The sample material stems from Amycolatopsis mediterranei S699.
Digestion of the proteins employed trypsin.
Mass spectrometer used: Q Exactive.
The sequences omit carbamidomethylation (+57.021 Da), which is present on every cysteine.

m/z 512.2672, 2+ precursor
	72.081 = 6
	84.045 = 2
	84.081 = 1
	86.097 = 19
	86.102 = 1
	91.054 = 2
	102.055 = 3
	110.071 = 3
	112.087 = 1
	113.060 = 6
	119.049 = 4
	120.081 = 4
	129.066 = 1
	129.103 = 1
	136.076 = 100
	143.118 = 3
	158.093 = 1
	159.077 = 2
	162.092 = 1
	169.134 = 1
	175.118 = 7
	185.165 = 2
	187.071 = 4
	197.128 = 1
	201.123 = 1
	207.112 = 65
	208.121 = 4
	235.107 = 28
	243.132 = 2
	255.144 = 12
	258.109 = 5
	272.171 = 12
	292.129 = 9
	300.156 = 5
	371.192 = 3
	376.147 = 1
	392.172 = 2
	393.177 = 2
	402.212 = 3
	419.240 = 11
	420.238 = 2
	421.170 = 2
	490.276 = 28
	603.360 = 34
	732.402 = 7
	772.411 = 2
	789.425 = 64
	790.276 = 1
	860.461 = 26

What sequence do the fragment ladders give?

Neutral precursor mass: 1022.520 Da, from m/z 512.2672 at charge 2+.

y ions read from the C-terminal end; the starting point is water plus a proton (19.018):
y1 175.118: +156.100 = R
y2 272.171: +97.053 = P
y3 419.240: +147.069 = F
y4 490.276: +71.036 = A
y5 603.360: +113.084 = L/I
y6 732.402: +129.042 = E
y7 789.425: +57.023 = G
y8 860.461: +71.036 = A
Subtracting the last y ion from MH+: 163.07 = Y

b ladder as read from the N-terminus, with a proton (1.007) as the base:
b2 235.107: +234.100 = a gap, perhaps A + Y, or F + S, or H + P
b3 292.129: +57.022 = G
b4 421.170: +129.041 = E

Sequence matched: YAGELAFPR (theoretical mass 1022.519 Da). The steps do not tell L from I, so the letters chosen there are not shown by the ladders.

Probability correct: 0.99
Ion assignments:
imm(Y): 136.08
a2+: 207.11
y7+: 789.43
y5+: 603.36
y4+: 490.28
b2+: 235.11
y8+: 860.46
imm(L/I): 86.10
y2+: 272.17
y2-NH3+: 255.14
y3+: 419.24
b3+: 292.13
y6+: 732.40
y1+: 175.12
internal-GEL: 300.16
internal-AGE: 258.11
imm(F): 120.08
internal-GE: 187.07
internal-AGEL: 371.19
y3-NH3+: 402.21
imm(E): 102.06
a4+: 393.18
internal-GE-CO: 159.08
imm(E-H2O): 84.05
internal-EL: 243.13
b4+: 421.17
internal-AG: 129.07
y1-NH3+: 158.09
imm(R-NH3): 112.09